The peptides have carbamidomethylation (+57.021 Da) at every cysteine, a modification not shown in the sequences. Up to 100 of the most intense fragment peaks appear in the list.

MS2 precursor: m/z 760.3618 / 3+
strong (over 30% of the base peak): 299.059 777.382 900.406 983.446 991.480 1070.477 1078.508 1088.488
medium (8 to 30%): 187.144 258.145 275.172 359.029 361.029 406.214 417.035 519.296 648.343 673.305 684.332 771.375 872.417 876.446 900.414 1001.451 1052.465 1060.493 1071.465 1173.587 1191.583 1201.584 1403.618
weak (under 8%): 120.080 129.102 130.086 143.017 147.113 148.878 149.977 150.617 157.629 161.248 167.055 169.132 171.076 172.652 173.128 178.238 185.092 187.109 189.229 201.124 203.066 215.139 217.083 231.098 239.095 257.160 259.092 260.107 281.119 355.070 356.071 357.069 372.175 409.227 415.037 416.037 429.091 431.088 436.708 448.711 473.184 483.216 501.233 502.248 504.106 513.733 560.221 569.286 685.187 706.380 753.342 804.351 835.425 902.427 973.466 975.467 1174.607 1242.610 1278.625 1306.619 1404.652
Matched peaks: 147.113 (y1), 275.172 (y2), 406.214 (y3), 519.296 (y4), 648.343 (y5), 777.382 (y6), 876.446 (y7), 991.480 (y8), 1078.508 (y9), 1191.583 (y10), 1278.625 (y11), 185.092 (b2), 684.332 (b6), 771.375 (b7), 900.406 (b8), 1001.451 (b9), 501.233 (b9++), 1088.488 (b10), 1201.584 (b11), 1403.618 (b13), 129.102 (y1-H2O), 130.086 (y1-NH3), 257.160 (y2-H2O), 258.145 (y2-NH3), 973.466 (y8-H2O), 1060.493 (y9-H2O), 1173.587 (y10-H2O), 753.342 (b7-H2O), 983.446 (b9-H2O), 1070.477 (b10-H2O), 1071.465 (b10-NH3), 872.417 (a8), 173.128 (internal SL-CO), 201.124 (internal SL), 203.066 (internal SD), 217.083 (internal ES), 231.098 (internal ET), 259.092 (internal EE), 260.107 (internal MQ), 372.175 (internal EEL)
Candidates, best first: {"SPVRDESETSLSDVEELMQK": 0.99}
Mods: none
Bond coverage: 15 of 19
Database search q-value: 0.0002
From protein: Serine/threonine-protein kinase PRP4 homolog (LOC113508107, A0A7E5X158)
Location: 56-75
Species: Trichoplusia ni
Stretches of unproven order: S1-P2, V3-E6

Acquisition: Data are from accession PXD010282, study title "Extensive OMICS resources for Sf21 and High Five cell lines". The study covers Spodoptera frugiperda and Trichoplusia ni. Recorded for this sample: strain: High Five; material: cells; extract: tryptic peptides, high pH reversed-phase prefractionated; method: MaxQuant Andromeda peak list, HCD FTMS. Protein digestion was performed with trypsin. These are deconvoluted peaks, so an ion of higher charge, the precursor included, can appear at its 1+ m/z.